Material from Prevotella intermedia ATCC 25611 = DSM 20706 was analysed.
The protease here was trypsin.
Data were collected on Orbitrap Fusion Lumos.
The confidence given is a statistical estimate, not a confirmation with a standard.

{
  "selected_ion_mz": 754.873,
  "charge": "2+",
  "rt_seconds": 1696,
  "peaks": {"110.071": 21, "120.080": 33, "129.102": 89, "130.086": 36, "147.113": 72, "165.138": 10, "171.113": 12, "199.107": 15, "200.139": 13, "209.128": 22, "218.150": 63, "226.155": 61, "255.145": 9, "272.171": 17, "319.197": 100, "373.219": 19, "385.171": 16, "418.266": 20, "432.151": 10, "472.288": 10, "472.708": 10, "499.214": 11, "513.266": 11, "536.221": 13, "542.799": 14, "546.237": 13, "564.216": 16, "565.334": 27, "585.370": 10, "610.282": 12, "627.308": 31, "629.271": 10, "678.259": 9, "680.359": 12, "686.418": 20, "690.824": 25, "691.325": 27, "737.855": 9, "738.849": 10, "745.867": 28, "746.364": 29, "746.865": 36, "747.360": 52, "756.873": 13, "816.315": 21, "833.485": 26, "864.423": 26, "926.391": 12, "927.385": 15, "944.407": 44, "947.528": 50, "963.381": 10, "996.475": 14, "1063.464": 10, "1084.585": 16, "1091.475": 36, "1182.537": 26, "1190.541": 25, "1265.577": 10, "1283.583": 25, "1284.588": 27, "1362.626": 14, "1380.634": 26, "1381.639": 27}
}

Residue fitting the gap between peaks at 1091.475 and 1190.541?
The gap is 99.066, which matches valine (V), residue mass 99.068.

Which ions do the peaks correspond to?
147.113 is y1 +K | 218.150 is y2 +A | 319.197 is y3 +T | 418.266 is y4 +V | 565.334 is y5 +F | 680.359 is y6 +D | 996.475 is y8 +NW(+15.99) | 1182.537 is y10 +GE | 1283.583 is y11 +T | 1380.634 is y12 +P | 690.824 is y12++ | 226.155 is b2 +KP | 513.266 is b5 +TGE | 627.308 is b6 +N | 944.407 is b8 +W(+15.99)D | 472.708 is b8++ | 1091.475 is b9 +F | 546.237 is b9++ | 1190.541 is b10 +V | 1362.626 is b12 +TA | 129.102 is y1-H2O | 130.086 is y1-NH3 | 200.139 is y2-H2O | 864.423 is y7-H2O | 1265.577 is y11-H2O | 209.128 is b2-NH3 | 610.282 is b6-NH3 | 926.391 is b8-H2O | 927.385 is b8-NH3 | 745.867 is precursor-H2O++ | 746.364 is precursor-NH3++ | 171.113 is int PT-CO | 199.107 is int PT | 385.171 is int PTGE | 432.151 is int NW(+15.99)D | 499.214 is int PTGEN | 120.080 is Imm-F | 691.325 is y12++ iso1 | 746.865 is precursor-NH3++ iso1 | 747.360 is precursor-NH3++ iso2 | 1284.588 is y11 iso1 | 1381.639 is y12 iso1

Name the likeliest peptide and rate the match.
KPTGENW(+15.99)DFVTAK (90%)